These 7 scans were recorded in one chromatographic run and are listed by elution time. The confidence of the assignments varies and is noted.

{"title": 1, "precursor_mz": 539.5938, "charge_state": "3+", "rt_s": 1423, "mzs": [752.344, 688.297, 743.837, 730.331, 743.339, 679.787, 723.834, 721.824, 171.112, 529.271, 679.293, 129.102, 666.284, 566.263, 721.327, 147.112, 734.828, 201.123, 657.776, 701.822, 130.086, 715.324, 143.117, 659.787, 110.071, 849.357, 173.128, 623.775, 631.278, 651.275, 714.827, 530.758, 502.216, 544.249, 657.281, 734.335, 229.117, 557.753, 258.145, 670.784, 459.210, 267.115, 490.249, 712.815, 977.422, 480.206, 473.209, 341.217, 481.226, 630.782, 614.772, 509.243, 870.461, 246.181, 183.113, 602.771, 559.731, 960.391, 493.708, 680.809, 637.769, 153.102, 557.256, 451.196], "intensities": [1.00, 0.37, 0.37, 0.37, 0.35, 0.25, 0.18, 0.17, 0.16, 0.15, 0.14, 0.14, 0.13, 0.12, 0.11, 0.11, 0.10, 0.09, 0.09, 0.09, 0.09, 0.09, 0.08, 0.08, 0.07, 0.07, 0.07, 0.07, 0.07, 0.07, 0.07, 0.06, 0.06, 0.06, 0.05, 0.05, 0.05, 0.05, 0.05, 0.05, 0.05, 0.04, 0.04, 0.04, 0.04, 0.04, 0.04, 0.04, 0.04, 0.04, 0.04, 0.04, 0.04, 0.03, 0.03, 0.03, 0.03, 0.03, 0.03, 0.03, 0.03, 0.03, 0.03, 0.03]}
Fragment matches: -
Peptide candidates: none found
Observed mass: 1615.760 Da

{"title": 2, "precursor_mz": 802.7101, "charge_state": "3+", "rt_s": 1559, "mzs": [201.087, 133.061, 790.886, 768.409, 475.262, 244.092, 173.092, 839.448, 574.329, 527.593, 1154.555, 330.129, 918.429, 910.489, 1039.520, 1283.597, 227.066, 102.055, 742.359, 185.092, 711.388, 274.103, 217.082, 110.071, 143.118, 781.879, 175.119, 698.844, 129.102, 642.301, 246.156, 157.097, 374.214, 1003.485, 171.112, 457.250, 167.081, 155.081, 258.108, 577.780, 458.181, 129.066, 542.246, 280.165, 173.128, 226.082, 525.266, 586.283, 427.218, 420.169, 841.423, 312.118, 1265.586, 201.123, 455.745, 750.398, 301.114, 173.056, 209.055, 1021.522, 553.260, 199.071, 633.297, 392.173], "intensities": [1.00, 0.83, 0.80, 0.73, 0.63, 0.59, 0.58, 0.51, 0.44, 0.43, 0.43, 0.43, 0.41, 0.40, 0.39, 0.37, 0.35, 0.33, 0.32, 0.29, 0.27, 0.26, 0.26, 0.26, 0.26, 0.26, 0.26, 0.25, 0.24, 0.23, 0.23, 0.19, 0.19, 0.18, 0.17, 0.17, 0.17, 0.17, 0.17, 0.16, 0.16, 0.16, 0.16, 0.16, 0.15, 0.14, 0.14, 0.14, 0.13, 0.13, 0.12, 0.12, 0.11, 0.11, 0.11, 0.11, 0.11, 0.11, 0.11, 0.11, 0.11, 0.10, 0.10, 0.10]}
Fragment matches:
175.119 y1 +R
246.156 y2 +A
374.214 y3 +Q
475.262 y4 +T
574.329 y5 +V
711.388 y6 +H
768.409 y7 +G
839.448 y8 +A
910.489 y9 +A
455.745 y9^2+
1039.520 y10 +E
1154.555 y11 +D
577.780 y11^2+
1283.597 y12 +E
642.301 y12^2+
698.844 y13^2+ +L
742.359 y14^2+ +S
790.886 y15^2+ +P
918.429 y18^2+ +GD[Dehydrated]T
1003.485 y20^2+ +GI
201.087 b2 +AE
330.129 b3 +E
457.250 y4-H2O
750.398 y7-H2O
1021.522 y10-H2O
1265.586 y12-H2O
633.297 y12-H2O^2+
781.879 y15-H2O^2+
312.118 b3-H2O
553.260 b6-H2O
173.092 a2
129.066 int AG
143.118 int GI-CO
157.097 int PS-CO
167.081 int PS-H2O
171.112 int GI
173.128 int SL-CO
185.092 int PS
199.071 int D[Dehydrated]T
201.123 int SL
258.108 int EAG
427.218 int PSLE
542.246 int PSLED
102.055 Imm-E
110.071 Imm-H
Peptide candidates:
  AEEAGIGD[Dehydrated]TPSLEDEAAGHVTQAR | 0.70
  AEEAGIGDT[Dehydrated]PSLEDEAAGHVTQAR | 0.15
The fragments leave the site open.
Observed mass: 2405.108 Da

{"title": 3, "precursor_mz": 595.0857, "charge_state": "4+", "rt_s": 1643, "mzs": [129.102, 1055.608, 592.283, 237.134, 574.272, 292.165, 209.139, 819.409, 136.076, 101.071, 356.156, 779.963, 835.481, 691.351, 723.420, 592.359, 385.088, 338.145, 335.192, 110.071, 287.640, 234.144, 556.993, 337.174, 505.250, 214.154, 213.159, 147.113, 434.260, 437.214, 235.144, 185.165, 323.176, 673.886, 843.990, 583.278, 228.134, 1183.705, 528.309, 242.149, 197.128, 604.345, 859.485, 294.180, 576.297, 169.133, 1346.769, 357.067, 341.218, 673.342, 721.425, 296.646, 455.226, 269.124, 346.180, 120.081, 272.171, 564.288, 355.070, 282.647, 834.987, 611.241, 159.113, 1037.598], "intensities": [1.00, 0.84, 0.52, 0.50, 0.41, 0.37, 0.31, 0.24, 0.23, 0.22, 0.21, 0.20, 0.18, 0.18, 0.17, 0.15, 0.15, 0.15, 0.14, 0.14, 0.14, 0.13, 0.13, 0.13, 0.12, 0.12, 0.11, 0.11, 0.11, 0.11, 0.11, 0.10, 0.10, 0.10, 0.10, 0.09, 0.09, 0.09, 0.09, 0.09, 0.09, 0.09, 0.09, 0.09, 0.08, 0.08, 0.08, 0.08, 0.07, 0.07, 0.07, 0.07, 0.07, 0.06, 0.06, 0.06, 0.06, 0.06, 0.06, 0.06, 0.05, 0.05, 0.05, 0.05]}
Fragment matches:
147.113 y1 +K
234.144 y2 +S
335.192 y3 +T
434.260 y4 +V
859.485 y8
1055.608 y10 +PV
528.309 y10^2+
1183.705 y11 +K
592.359 y11^2+
1346.769 y12 +Y
673.886 y12^2+
723.420 y13^2+ +V
779.963 y14^2+ +I
843.990 y15^2+ +Q
237.134 b2 +HV
505.250 b6
592.283 b7 +S
296.646 b7^2+
691.351 b8 +V
346.180 b8^2+
819.409 b9 +Q
129.102 y1-H2O
1037.598 y10-H2O
834.987 y15-H2O^2+
835.481 y15-NH3^2+
574.272 b7-H2O
287.640 b7-H2O^2+
673.342 b8-H2O
337.174 b8-H2O^2+
209.139 a2
564.288 a7
169.133 int VP-CO
185.165 int IV-CO
197.128 int VP
213.159 int IV
214.154 int QI-CO
228.134 int VQ
242.149 int QI
269.124 int PGGG
292.165 int YK
341.218 int VQI
356.156 int PGGGS
455.226 int PGGGSV
101.071 Imm-Q
110.071 Imm-H
136.076 Imm-Y
Peptide candidates:
  HVPGGGSVQIVYKPVDLS[Dehydrated]KVTSK | 0.45
  HVPGGGSVQIVYKPVD[Dehydrated]LSKVTSK | 0.40
The fragments leave the site open.
Observed mass: 2376.314 Da

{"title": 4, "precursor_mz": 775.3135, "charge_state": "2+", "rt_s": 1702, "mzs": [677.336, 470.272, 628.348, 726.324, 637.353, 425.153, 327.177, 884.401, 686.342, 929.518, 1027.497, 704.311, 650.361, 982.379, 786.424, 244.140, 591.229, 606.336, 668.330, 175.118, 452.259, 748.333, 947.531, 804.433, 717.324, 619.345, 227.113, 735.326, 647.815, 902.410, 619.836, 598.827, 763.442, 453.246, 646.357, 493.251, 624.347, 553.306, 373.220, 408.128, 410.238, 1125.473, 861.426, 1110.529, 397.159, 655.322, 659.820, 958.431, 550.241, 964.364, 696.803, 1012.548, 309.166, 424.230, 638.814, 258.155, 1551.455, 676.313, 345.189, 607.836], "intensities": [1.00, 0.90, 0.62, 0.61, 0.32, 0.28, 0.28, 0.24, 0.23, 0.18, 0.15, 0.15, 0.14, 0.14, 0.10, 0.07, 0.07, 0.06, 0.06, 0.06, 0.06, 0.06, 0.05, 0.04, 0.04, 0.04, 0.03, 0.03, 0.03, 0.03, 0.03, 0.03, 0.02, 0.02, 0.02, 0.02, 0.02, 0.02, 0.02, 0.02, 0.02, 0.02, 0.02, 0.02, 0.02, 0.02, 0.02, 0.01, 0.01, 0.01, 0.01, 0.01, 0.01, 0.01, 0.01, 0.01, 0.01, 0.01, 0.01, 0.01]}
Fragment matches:
175.118 y1 +R
373.220 y3 +PT
470.272 y4 +P
748.333 y6 +PT[Phospho]
861.426 y7 +L
1125.473 y9 +PS[Phospho]
244.140 b2 +SR
425.153 b3 +T[Phospho]
258.155 y2-H2O
452.259 y4-H2O
453.246 y4-NH3
553.306 y5-H3PO4
650.361 y6-H3PO4
763.442 y7-H3PO4
1027.497 y9-H3PO4
227.113 b2-NH3
327.177 b3-H3PO4
408.128 b3-NH3
424.230 b4-H3PO4
591.229 b5-H3PO4
704.311 b6-H3PO4
982.379 b8-H3PO4
397.159 a3
726.324 precursor-H3PO4^2+
Peptide candidates:
  SRT[Phospho]PS[Phospho]LPT[Phospho]PPTR | 0.98
Modifications: phosphorylation on T3, phosphorylation on S5 and phosphorylation on T8 | Calculated mass: 1548.6140 Da | Bonds covered: 7 of 11 | Observed mass: 1548.612 Da | Order taken from the database: S1-R2, P4-S5, P7-T8, P10-T11

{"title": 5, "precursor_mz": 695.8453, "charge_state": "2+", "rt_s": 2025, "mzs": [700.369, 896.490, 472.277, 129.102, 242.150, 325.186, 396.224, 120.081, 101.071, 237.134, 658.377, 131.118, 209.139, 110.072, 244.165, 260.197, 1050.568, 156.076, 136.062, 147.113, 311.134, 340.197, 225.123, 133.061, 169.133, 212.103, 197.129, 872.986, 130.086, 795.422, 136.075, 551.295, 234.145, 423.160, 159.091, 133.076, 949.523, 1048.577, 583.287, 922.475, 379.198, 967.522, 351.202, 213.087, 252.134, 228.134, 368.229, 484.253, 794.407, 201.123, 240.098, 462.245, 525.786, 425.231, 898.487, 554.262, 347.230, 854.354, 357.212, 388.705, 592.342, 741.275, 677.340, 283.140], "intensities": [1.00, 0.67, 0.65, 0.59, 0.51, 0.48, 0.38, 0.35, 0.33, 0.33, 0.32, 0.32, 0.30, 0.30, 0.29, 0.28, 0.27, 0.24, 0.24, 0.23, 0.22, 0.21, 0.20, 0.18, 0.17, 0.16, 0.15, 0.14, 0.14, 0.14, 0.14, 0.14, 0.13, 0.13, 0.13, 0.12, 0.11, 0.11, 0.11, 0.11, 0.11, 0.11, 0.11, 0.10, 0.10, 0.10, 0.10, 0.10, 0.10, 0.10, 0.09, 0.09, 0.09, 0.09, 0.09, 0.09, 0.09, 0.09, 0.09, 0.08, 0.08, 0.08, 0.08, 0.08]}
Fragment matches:
147.113 y1 +K
260.197 y2 +L
472.277 y4 +PD
700.369 y6 +PM
896.490 y8 +PV
967.522 y9 +A
242.150 b2 +LQ
423.160 b3 +T[Phospho]
129.102 y1-H2O
130.086 y1-NH3
357.212 y3-H2O
949.523 y9-H2O
1050.568 y10-H3PO4
525.786 y10-H3PO4^2+
225.123 b2-NH3
325.186 b3-H3PO4
396.224 b4-H3PO4
592.342 b6-H3PO4
169.133 int PV-CO
197.129 int PV
213.087 int PD
554.262 int PMPDL
101.071 Imm-Q
Peptide candidates:
  LQT[Phospho]APVPMPDLK with an M+1 precursor | 0.99
Modifications: phosphorylation on T3 | Calculated mass: 1388.6775 Da | Bonds covered: 7 of 11 | Observed mass: 1389.676 Da (M+1 peak) | Order taken from the database: L1-Q2, P5-V6, P7-M8, P9-D10

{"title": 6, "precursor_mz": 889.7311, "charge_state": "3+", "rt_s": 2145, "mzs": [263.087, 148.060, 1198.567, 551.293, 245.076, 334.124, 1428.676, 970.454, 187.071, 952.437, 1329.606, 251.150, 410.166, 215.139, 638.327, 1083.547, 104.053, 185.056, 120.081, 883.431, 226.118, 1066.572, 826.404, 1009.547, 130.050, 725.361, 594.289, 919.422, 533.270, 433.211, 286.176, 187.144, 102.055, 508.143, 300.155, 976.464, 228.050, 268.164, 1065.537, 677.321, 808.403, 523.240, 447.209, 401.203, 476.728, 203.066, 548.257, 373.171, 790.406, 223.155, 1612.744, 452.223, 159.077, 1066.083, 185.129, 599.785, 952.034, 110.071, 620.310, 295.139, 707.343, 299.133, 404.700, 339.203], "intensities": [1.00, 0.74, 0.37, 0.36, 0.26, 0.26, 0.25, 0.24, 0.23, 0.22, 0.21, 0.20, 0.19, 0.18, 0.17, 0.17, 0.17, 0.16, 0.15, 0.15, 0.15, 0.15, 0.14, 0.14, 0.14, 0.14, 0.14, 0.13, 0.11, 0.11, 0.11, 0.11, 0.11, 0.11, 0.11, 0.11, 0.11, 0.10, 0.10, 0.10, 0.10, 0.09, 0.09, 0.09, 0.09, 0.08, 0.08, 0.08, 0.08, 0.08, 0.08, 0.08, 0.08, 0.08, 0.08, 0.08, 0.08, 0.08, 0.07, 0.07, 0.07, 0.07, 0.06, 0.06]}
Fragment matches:
148.060 y1 +E
263.087 y2 +D
334.124 y3 +A
447.209 y4 +L
548.257 y5 +T
251.150 b2 +HL
452.223 b4 +SN
551.293 b5 +V
638.327 b6 +S
725.361 b7 +S
826.404 b8 +T
883.431 b9 +G
970.454 b10 +S
1083.547 b11 +I
1198.567 b12 +D
599.785 b12^2+
1329.606 b13 +M
1428.676 b14 +V
130.050 y1-H2O
245.076 y2-H2O
620.310 b6-H2O
707.343 b7-H2O
808.403 b8-H2O
404.700 b8-H2O^2+
433.211 b9-H2O^2+
952.437 b10-H2O
476.728 b10-H2O^2+
1065.537 b11-H2O
533.270 b11-H2O^2+
919.422 b18-H3PO4^2+
223.155 a2
159.077 int TG
185.129 int LA
187.071 int AD
187.144 int TL-CO
215.139 int TL
226.118 int PQ
268.164 int LAT-H2O
286.176 int LAT
300.155 int LAD
339.203 int PQL
373.171 int GSID
401.203 int TLAD
508.143 int DS[Phospho]PQ
102.055 Imm-E
104.053 Imm-M
110.071 Imm-H
Peptide candidates:
  HLSNVSSTGSIDMVDS[Phospho]PQLATLADE | 0.99
Modifications: phosphorylation on S16 | Calculated mass: 2666.1783 Da | Bonds covered: 17 of 24 | Observed mass: 2666.171 Da | Order taken from the database: H1-L2, S3-N4, D15-A20

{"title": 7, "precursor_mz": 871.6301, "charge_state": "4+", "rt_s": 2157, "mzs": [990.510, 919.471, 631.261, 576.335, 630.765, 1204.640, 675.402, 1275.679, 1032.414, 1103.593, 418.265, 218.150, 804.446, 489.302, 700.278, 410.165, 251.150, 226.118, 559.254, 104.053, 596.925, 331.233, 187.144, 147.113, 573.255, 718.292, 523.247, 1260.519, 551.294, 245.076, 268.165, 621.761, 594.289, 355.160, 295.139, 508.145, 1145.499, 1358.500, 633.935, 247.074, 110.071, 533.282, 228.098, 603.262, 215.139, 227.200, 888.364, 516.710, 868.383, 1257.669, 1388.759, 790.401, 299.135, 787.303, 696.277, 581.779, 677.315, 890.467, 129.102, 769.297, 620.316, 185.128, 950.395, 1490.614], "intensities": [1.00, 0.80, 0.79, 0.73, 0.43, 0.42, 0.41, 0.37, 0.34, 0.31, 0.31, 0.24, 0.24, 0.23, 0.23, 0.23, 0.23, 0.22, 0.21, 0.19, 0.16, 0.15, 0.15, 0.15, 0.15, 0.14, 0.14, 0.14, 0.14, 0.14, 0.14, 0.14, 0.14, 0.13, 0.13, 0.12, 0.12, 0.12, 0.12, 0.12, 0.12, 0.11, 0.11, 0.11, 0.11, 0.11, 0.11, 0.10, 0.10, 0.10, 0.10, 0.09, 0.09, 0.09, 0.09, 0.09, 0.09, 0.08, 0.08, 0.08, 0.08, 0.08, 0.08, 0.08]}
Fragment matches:
147.113 y1 +K
218.150 y2 +A
331.233 y3 +L
418.265 y4 +S
489.302 y5 +A
576.335 y6 +S
675.402 y7 +V
804.446 y8 +E
919.471 y9 +D
990.510 y10 +A
1103.593 y11 +L
1204.640 y12 +T
1275.679 y13 +A
1388.759 y14 +L
251.150 b2 +HL
631.261 b5 +S[Phospho]NV
718.292 b6 +S
1358.500 b12
129.102 y1-H2O
1257.669 y13-H2O
533.282 b5-H3PO4
620.316 b6-H3PO4
700.278 b6-H2O
888.364 b8-H3PO4
1032.414 b10-H3PO4
516.710 b10-H3PO4^2+
1145.499 b11-H3PO4
573.255 b11-H3PO4^2+
1260.519 b12-H3PO4
630.765 b12-H3PO4^2+
603.262 a5
185.128 int LA
187.144 int TL-CO
215.139 int TL
226.118 int PQ
245.076 int DE
247.074 int DM
508.145 int DS[Phospho]PQ
104.053 Imm-M
110.071 Imm-H
Peptide candidates:
  HLS[Phospho]NVSS[Phospho]TGSIDMVDS[Phospho]PQLATLADEVSASLAK | 0.40
  HLS[Phospho]NVSST[Phospho]GSIDMVDS[Phospho]PQLATLADEVSASLAK | 0.25
  HLSNVS[Phospho]S[Phospho]TGSIDMVDS[Phospho]PQLATLADEVSASLAK | 0.10
  HLS[Phospho]NVSSTGS[Phospho]IDMVDS[Phospho]PQLATLADEVSASLAK | 0.10
The fragments leave the site open.
Observed mass: 3482.491 Da

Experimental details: Sample origin: Homo sapiens. The sample: material: recombinant tau 0N4R protein; genotype: wild type tau; treatment: PKA then SAPK4 phosphorylation. The proteins had been digested by trypsin. The instrument was Q Exactive.